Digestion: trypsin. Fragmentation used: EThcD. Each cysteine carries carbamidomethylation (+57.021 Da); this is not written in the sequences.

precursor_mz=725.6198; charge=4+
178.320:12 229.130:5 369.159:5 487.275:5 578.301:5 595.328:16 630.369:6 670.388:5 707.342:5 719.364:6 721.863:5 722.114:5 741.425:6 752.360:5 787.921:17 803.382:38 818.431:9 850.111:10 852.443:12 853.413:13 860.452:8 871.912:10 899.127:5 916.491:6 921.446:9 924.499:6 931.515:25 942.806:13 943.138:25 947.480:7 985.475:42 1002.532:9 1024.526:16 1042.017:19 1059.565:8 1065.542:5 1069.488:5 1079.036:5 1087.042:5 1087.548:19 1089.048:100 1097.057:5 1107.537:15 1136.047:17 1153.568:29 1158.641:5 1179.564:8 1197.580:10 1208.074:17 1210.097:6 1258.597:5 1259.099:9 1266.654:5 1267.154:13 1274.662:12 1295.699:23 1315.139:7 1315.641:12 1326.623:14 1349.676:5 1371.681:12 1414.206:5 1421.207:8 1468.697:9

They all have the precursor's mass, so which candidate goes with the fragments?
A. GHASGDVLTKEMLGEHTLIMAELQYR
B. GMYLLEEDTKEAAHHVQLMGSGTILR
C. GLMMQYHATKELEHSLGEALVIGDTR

Choice B, GMYLLEEDTKEAAHHVQLMGSGTILR. Series b, y, c and z, matched ions: 4 for A, 41 for B and 3 for C.

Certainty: 99%
Interpreted peaks: y16++ at 860.45 | y17++ at 924.50 | y20++ at 1097.06 | y23++ at 1274.66 | y23+++ at 850.11 | z6 at 630.37 | z8 at 818.43 | z9 at 931.52 | z10 at 1059.57 | z11 at 1158.64 | z12 at 1295.70 | z15++ at 787.92 | z16++ at 852.44 | z17++ at 916.49 | z19++ at 1024.53 | z20++ at 1089.05 | z21++ at 1153.57 | z23++ at 1266.65 | z24+++ at 899.13 | z25+++ at 942.81 | b5 at 578.30 | b6 at 707.34 | c3 at 369.16 | c5 at 595.33 | c7 at 853.41 | c9 at 1069.49 | c10 at 1197.58 | c11 at 1326.62 | c13 at 1468.70 | c14++ at 803.38 | c15++ at 871.91 | c16++ at 921.45 | c17++ at 985.48 | c18++ at 1042.02 | c19++ at 1107.54 | c20++ at 1136.05 | c21++ at 1179.56 | c22++ at 1208.07 | c23++ at 1258.60 | c24++ at 1315.14 | c25++ at 1371.68 | z25+++ isotope at 943.14 | c23++ isotope at 1259.10 | z23++ isotope at 1267.15 | c24++ isotope at 1315.64